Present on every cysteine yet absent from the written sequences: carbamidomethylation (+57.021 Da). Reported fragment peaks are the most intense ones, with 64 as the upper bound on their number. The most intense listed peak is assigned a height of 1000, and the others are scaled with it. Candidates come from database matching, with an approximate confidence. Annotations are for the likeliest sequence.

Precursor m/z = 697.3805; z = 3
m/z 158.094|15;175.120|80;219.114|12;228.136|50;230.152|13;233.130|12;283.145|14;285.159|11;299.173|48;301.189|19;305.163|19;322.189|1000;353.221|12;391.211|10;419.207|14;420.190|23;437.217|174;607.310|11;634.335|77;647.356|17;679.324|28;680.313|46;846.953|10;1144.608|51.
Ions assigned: 1144.608: y(10), 846.953: y(15)++, 228.136: b(2), 299.173: b(3)
Likeliest peptide: INAVFATTKPEIHSLSFSK 60%
Observed mass: 2089.120 Da

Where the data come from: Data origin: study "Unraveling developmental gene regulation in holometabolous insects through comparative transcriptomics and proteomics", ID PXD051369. Organism(s): Bombyx mori. Sample conditions: material: whole animal; time: egg, freshly laid (white); stage: egg. Proteolytic enzyme: trypsin. Measured on Orbitrap Exploris 480 (HCD).